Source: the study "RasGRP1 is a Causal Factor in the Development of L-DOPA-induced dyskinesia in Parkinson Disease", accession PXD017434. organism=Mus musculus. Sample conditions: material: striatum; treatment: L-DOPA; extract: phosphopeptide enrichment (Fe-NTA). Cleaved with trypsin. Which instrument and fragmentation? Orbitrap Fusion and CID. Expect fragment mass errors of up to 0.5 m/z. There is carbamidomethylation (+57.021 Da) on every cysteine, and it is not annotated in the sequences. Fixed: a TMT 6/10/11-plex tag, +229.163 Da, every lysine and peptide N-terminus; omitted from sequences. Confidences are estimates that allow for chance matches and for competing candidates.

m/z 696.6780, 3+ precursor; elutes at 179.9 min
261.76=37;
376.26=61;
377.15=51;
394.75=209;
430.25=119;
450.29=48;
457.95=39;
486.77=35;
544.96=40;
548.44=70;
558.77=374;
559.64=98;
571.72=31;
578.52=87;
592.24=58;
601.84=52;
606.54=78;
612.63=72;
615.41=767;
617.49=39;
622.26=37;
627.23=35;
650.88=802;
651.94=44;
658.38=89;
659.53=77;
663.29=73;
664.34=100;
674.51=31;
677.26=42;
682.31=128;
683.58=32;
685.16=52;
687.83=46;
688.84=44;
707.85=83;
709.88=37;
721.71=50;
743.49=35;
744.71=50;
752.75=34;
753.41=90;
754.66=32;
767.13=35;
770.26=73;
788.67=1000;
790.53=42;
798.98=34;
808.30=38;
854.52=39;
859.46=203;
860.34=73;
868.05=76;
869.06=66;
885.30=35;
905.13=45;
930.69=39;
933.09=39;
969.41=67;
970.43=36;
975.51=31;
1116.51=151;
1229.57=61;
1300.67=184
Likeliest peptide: S(ph)QEVTDFLAPLQTSSR
Reliability: high, 90%
Other possibilities: SQEVT(ph)DFLAPLQTSSR [very low, 10%]
Mods: phosphorylation on S1
Elemental formula: C84[13C]4H144N22[15N]O33P
Precursor error: -0.8 ppm
Explained intensity: 66%
Backbone bonds with an ion: 8 of 15
Protein's organism: Mus musculus
Measured neutral mass: 2087.012 Da
Stretches of unproven order: S1-V4, P10-L11, T13-R16
Peak annotations (best match):
450.29 → y4
578.52 → y5
788.67 → y7
394.75 → y7^2+
859.46 → y8
430.25 → y8^2+
486.77 → y9^2+
753.41 → b4
854.52 → b5
969.41 → b6
1116.51 → b7
558.77 → b7^2+
1229.57 → b8
615.41 → b8^2+
1300.67 → b9
650.88 → b9^2+
601.84 → b9-H3PO4^2+
664.34 → p-H3PO4^3+
860.34 → y8 isotope
970.43 → b6 isotope